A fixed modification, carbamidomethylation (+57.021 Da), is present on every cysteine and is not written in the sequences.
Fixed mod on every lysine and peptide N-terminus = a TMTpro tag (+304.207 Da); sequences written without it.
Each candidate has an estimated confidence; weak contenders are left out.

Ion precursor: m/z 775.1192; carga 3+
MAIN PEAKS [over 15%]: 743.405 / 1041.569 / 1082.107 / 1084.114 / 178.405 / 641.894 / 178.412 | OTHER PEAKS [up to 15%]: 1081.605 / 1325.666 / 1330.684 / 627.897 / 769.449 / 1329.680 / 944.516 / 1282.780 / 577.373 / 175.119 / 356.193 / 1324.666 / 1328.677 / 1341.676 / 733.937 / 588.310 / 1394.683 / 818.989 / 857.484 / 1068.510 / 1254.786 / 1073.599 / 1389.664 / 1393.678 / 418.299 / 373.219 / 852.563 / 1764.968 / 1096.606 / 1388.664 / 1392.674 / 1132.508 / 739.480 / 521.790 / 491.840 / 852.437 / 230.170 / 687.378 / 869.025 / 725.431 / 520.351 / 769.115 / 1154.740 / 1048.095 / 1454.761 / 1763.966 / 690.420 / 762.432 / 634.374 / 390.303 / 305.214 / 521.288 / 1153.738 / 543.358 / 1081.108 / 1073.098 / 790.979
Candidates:
  VRPVLIGNEPSLGVSQPTR (99%)
Mods: only the fixed ones; Chemical formula: C96[13C]7H176N28[15N]2O30; Precursor error: +0.6 ppm; Matched intensity: 35%; Cleavages seen: 12 of 18; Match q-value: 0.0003; Protein match: Branched-chain-amino-acid aminotransferase, mitochondrial (BCAT2, O15382); Organism: Homo sapiens; Precursor neutral mass: 2322.336 Da; Peptide ends: one end was not made by the enzyme; Order not fixed by the main ion series: V1-R2, P3-L5, L12-G13, S15-Q16, P17-T18
Fragment ions: [(175.119, "y1"), (373.219, "y3"), (588.310, "y5"), (687.378, "y6"), (857.484, "y8"), (944.516, "y9"), (1041.569, "y10"), (521.288, "y10++"), (1341.676, "y13"), (1454.761, "y14"), (1763.966, "y17"), (491.840, "b6++"), (520.351, "b7++"), (1153.738, "b8"), (577.373, "b8++"), (1282.780, "b9"), (641.894, "b9++"), (690.420, "b10++"), (733.937, "b11++"), (818.989, "b13++"), (356.193, "y3-NH3"), (543.358, "b2-NH3"), (739.480, "b4-NH3"), (852.563, "b5-NH3"), (1254.786, "a9"), (769.115, "parent-H2O+++"), (769.449, "parent-NH3+++"), (305.214, "whole tag"), (521.790, "y10++ M+1"), (1154.740, "b8 M+1"), (1764.968, "y17 M+1")]

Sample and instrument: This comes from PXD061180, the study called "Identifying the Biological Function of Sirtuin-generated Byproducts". Sampled organism(s): Homo sapiens. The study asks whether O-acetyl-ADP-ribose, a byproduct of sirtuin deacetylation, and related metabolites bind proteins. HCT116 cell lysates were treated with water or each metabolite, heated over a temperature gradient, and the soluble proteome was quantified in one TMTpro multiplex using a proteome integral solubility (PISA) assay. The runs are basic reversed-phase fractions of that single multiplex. Sample conditions: strain: HCT116; material: cell lysate; extract: soluble fraction after 48-58 °C heat gradient; multiplexed treatments: water control, O-acetyl-ADP-ribose, ADP-ribose, nicotinamide, NAD, AMP (1 mM each). Proteins were cut into peptides with trypsin. The instrument in this experiment was Orbitrap Fusion Lumos; ions were fragmented by HCD.